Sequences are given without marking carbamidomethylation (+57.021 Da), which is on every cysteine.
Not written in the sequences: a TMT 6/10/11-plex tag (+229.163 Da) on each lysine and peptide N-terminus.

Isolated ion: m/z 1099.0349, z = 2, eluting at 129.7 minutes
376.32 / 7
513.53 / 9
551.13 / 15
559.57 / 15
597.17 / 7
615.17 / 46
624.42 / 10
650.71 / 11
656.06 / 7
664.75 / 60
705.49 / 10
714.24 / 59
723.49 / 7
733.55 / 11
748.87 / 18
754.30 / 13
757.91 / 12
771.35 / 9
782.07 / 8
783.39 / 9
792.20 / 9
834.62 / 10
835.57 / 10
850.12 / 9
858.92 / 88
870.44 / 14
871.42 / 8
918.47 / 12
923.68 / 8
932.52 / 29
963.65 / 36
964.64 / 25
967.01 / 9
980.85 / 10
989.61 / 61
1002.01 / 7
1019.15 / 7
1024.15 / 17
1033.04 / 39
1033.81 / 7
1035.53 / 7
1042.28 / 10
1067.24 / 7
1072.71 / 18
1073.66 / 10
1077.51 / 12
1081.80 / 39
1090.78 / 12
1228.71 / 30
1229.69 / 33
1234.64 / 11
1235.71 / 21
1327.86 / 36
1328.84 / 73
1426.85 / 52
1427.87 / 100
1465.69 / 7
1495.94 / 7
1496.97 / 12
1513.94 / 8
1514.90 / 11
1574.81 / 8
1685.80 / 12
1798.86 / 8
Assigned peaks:
597.17,y5
771.35,y7 +SS
870.44,y8 +V
1234.64,y11 +HQV
513.53,b3 +GIL
733.55,b5 +GY
834.62,b6 +T
963.65,b7 +E
1228.71,b9 +HQ
615.17,b9^2+
1327.86,b10 +V
664.75,b10^2+
1426.85,b11 +V
714.24,b11^2+
1513.94,b12 +S
754.30,y7-NH3
1495.94,b12-H2O
1496.97,b12-NH3
705.49,a5
1072.71,a8
871.42,y8 13C
964.64,b7 13C
Peptide: GILGYTEHQVVSSDFNSD 0.99
Intensity explained: 38%
Bonds covered: 9 of 17
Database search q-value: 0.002
Protein match: Glyceraldehyde-3-phosphate dehydrogenase (GAPDH, P04406)
Position in protein: 272-289
Precursor neutral mass: 2196.055 Da
Cleavage: one end was not made by the enzyme
Order taken from the database: G1-L3, G4-Y5, H8-Q9, D14-D18

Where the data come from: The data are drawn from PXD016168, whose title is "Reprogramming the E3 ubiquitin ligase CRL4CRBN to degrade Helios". Organism(s): Homo sapiens. Proteins were cut into peptides with trypsin. Instrument = Orbitrap Fusion Lumos; fragmentation = CID. MS2 resolution: low (0.5 m/z tolerance).